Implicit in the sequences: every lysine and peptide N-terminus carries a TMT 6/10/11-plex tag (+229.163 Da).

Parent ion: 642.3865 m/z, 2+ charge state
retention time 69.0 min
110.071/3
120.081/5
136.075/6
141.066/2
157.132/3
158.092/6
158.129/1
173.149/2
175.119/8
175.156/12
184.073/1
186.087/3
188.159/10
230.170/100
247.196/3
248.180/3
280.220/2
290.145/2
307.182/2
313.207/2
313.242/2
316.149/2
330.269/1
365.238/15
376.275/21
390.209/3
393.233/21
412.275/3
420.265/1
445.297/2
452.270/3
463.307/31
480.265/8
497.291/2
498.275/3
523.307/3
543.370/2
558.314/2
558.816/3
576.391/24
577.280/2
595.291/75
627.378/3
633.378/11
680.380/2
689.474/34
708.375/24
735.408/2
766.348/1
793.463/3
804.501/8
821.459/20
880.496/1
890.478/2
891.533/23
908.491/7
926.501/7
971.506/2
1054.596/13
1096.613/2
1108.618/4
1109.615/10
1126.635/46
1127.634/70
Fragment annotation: 376.28 [y1 +K]; 463.31 [y2 +S]; 576.39 [y3 +L]; 689.47 [y4 +I]; 804.50 [y5 +D]; 891.53 [y6 +S]; 393.23 [b1 +Y]; 480.27 [b2 +S]; 595.29 [b3 +D]; 708.38 [b4 +I]; 821.46 [b5 +L]; 908.49 [b6 +S]; 445.30 [y2-H2O]; 577.28 [b3-H2O]; 890.48 [b6-H2O]; 365.24 [a1]; 452.27 [a2]; 680.38 [a4]; 793.46 [a5]; 880.50 [a6]; 633.38 [parent-H2O++]; 316.15 [internal SDI]; 136.08 [Imm-Y]; 230.17 [cleaved tag]
Sequences that fit:
  YSDILSK (confident)
Chemical formula: C53[13C]8H100N10[15N]2O17; Precursor mass error: +3.6 ppm; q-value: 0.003; Protein's organism: Plasmodium falciparum; Neutral mass: 1282.758 Da; Specificity: one end was not made by the enzyme; Stretches of unproven order: none

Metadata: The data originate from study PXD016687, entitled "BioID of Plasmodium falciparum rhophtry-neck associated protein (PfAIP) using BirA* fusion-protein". The material is from Plasmodium falciparum. Schizont-stage infected erythrocytes purified, lysed; streptavidin pull-down of biotinylated proteins, on-bead trypsin digestion, TMT6plex labelling and pooling; nanoLC C18 (HSS T3), Q Exactive Plus, positive DDA. Sample details: material: schizont-infected erythrocytes; genotype: PfAIP-2xFKBP-GFP with mCherry-FRB-BirA* ligase; extract: streptavidin enrichment of biotinylated proteins; method: TMT labelling, nanoLC-MS/MS Q Exactive Plus, positive DDA; mixed samples: rapalog-treated and untreated. The proteins were cleaved with trypsin.